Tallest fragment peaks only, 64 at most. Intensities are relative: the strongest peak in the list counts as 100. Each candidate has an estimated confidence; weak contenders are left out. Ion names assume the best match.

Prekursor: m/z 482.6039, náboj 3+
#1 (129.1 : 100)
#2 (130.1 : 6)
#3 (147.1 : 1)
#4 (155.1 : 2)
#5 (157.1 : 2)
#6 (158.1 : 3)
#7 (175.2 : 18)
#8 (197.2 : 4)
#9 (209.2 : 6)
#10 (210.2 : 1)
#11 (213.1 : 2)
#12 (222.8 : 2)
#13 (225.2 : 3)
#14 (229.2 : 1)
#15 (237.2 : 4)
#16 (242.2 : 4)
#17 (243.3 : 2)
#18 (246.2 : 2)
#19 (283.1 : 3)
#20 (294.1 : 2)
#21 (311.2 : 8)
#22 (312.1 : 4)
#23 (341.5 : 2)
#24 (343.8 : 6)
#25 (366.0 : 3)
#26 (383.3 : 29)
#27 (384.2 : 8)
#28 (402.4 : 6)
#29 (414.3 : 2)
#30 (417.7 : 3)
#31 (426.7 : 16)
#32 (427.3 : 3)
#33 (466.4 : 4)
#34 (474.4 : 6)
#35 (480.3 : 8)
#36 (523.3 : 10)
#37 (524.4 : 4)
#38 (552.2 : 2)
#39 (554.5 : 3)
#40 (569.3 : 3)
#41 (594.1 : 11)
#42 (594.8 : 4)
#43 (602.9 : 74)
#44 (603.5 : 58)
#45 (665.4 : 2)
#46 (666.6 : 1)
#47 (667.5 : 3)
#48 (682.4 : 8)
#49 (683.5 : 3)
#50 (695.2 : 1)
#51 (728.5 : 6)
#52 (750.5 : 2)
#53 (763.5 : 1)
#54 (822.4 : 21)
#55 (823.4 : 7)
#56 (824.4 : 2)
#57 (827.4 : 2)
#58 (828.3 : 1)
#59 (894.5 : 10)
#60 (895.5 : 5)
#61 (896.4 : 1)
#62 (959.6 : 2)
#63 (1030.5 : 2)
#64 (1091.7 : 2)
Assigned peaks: y1 +R = 175.2, y2 +A = 246.2, y3 +H = 383.3, y5 +AD = 569.3, y6 +L = 682.4, y8 +PD = 894.5, y10++ +GR = 554.5, y11++ +P = 602.9, b2 +LK = 242.2, y1-H2O = 157.1, y4-H2O = 480.3, y11-H2O++ = 594.1, b2-NH3 = 225.2, b10-H2O++ = 523.3, a3 or b9-H2O+++ = 311.2, y3 M+1 = 384.2, y6 M+1 = 683.5, y8 M+1 = 895.5
Sequences that fit:
* LKPGRPDLADHAR - confident, 99%
Theoretical neutral mass: 1444.7899 Da; Matched intensity: 39%; Protein match: Metallo-beta-lactamase superfamily protein (MSMEG_6071, A0R555); Residues: 3-15; Residues the ladder does not order: L1-K2, G4-R5, P6-D7, A9-D10

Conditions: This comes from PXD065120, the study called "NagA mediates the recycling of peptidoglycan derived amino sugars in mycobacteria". Organism: Mycolicibacterium smegmatis. The sample: material: whole cells; medium: Middlebrook 7H9; time: mid-exponential phase (OD600 0.8); genotype: wild type. Protease for the digest: trypsin. For these measurements the instrument was Orbitrap Fusion. Fragment masses are of low resolution, good to about 0.5 m/z.